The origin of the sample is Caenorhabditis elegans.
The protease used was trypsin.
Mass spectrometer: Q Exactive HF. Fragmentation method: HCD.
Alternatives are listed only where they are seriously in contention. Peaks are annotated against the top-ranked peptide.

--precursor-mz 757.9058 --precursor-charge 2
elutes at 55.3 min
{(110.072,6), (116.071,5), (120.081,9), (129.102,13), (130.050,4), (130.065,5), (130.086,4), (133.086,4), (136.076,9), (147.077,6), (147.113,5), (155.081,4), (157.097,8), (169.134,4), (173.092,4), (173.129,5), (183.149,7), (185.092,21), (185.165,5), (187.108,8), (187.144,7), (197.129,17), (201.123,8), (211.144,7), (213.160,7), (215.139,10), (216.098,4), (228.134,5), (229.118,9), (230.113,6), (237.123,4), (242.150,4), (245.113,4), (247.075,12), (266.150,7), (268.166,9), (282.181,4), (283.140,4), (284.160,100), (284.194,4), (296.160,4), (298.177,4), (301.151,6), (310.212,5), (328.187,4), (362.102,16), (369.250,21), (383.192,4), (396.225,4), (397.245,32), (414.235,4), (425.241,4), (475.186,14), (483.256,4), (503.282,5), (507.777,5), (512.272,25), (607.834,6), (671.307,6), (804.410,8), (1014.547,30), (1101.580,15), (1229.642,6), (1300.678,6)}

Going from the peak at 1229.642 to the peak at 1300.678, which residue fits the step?
Observed difference: 71.036. Matching residue: alanine (A). Residue mass: 71.037.

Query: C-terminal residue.
K (lysine).

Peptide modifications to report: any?
No modifications to list.

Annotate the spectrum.
147.113 -> y1, 503.282 -> y4, 804.410 -> y7, 1014.547 -> y9, 507.777 -> y9^2+, 1101.580 -> y10, 1229.642 -> y12, 1300.678 -> y13, 215.139 -> b2, 414.235 -> b5, 129.102 -> y1-H2O, 130.086 -> y1-NH3, 197.129 -> b2-H2O, 268.166 -> b3-H2O, 396.225 -> b5-H2O, 483.256 -> b6-H2O, 187.144 -> a2, 216.098 -> int. GAS, 230.113 -> int. TAG, 298.177 -> int. SPI, 301.151 -> int. TAGA, 328.187 -> int. VDL, 512.272 -> int. PISDV

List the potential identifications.
LTAGASPISDVDLQK
Estimated probability: 0.99

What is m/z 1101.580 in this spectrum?
The peak at m/z 1101.580 is the ion y10, which here means the last 10 residues (SPISDVDLQK), charge 1+.